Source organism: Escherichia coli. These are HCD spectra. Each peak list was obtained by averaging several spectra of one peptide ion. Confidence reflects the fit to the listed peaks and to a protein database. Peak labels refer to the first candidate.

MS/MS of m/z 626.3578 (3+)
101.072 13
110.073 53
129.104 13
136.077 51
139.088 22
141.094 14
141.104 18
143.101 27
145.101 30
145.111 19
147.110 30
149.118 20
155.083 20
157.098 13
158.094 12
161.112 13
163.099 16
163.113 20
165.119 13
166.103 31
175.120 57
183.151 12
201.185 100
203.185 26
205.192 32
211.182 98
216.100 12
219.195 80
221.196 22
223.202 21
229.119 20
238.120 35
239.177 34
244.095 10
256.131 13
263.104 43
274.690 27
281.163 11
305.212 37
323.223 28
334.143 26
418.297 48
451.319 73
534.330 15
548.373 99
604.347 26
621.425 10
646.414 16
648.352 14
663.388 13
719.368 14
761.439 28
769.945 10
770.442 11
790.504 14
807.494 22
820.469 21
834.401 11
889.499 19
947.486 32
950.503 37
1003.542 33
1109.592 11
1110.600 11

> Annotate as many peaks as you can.
451.319 y1; 548.373 y2; 274.690 y2++; 418.297 b1; 646.414 b3; 761.439 b4; 889.499 b5; 1003.542 b6; 101.072 imm. Q; 305.212 intact tag

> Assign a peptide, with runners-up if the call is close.
(+304.21)-LN(+0.98)IDQNPGTAPK(+304.21)
Est. probability: 99%

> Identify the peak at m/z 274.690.
Peak m/z 274.690 -> y2++: the last 2 residues (PK), charge 2+.